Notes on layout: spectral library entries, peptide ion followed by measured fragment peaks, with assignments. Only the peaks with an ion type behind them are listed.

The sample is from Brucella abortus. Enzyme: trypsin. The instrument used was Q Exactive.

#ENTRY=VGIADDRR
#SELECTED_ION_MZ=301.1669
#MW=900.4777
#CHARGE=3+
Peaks
[129.102, 7] a2
[143.118, 96] internal GI-CO
[158.093, 7] y1-NH3
[166.114, 71] y2++
[171.113, 22] internal GI
[175.120, 66] y1
[223.628, 69] y3++
[281.141, 9] y4++
[314.194, 12] y2-NH3
[316.660, 21] y5++
[331.221, 17] y2
[373.203, 22] y6++
[401.713, 100] y7++
[429.222, 13] y3-NH3
[458.200, 4] internal ADDR
[544.247, 13] y4-NH3
[614.303, 6] y5-H2O
[615.287, 42] y5-NH3
Confidence: firm

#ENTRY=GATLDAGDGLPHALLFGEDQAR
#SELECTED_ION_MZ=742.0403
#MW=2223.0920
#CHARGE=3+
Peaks
[120.081, 14] imm. F
[175.119, 15] y1
[197.129, 14] internal TL-H2O
[207.124, 11] internal PH-CO
[212.104, 53] b3-H2O
[215.140, 16] internal TL
[230.111, 81] b3
[235.120, 42] internal PH
[306.156, 14] internal PHA
[325.188, 16] b4-H2O
[330.167, 20] internal TLD
[374.217, 36] y3
[419.240, 15] internal LPHA
[440.214, 18] b5-H2O
[489.243, 12] y4
[532.323, 15] internal PHALL
[675.306, 45] y6
[677.352, 100] y12++
[679.391, 12] internal PHALLF
[762.398, 19] y14++
[822.376, 74] y7
[848.431, 37] y16++
[883.947, 33] y17++
[935.463, 65] y8
[941.464, 69] y18++
[997.997, 15] y19++
[1048.546, 73] y9
[1119.576, 66] y10
[1256.629, 19] y11
[1353.699, 98] y12
Confidence: firm

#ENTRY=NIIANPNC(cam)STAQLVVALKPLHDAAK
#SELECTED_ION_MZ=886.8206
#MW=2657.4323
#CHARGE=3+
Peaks
[129.103, 14] y1-H2O
[185.129, 6] internal IA
[200.140, 100] a2
[212.103, 10] internal NP
[228.135, 90] b2
[299.172, 11] internal IAN
[341.219, 44] b3
[412.256, 15] b4
[751.412, 59] y7
[879.514, 18] y8
[881.512, 6] y17++
[961.525, 10] y18++
[992.586, 12] y9
[1058.572, 10] y20-NH3++
[1063.631, 28] y10
[1067.080, 61] y20++
[1124.104, 20] y21++
[1159.615, 13] y22++
[1162.697, 31] y11
[1216.161, 6] y23++
[1261.768, 20] y12
[1374.842, 14] y13
[1502.897, 6] y14
[1573.967, 9] y15
Confidence: firm